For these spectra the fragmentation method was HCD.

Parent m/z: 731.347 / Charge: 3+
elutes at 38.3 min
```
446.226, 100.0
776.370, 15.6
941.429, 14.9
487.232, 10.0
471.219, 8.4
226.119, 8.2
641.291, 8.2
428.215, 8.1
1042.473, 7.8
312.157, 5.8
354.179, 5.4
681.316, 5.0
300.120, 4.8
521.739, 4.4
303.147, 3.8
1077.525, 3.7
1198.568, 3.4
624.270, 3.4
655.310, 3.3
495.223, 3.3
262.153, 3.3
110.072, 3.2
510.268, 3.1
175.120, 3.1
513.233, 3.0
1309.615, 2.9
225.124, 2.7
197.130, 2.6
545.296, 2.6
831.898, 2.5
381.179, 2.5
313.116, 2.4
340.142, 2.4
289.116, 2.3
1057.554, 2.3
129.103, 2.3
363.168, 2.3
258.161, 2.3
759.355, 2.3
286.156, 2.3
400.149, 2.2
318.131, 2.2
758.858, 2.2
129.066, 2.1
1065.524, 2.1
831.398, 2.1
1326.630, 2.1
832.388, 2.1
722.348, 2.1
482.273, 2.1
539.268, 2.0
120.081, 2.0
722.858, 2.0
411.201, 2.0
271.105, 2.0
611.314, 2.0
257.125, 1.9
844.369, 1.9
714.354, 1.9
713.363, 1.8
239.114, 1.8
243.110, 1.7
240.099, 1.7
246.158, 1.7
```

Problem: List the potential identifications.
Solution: (pyro)-QLSSNQPQQGVTPYGHPSHF 99%

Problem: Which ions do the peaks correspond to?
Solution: y14++ at 776.370, y8 at 941.429, y4 at 487.232, y8++ at 471.219, b6 at 641.291, y9 at 1042.473, b3 at 312.157, int QPQ at 354.179, y6 at 681.316, y9++ at 521.739, y2 at 303.147, y11 at 1198.568, b6-NH3 at 624.270, y12-NH3++ at 655.310, b5-H2O at 495.223, Imm-H at 110.072, int PQQGV at 510.268, b5 at 513.233, b2 at 225.124, a2 at 197.130, y15-NH3++ at 831.898, b4-H2O at 381.179, int SSN at 289.116, y15-H2O++ at 831.398, y12 at 1326.630, Imm-F at 120.081, int PQQG at 411.201, int SSN-H2O at 271.105, int PQQGVT at 611.314, y7 at 844.369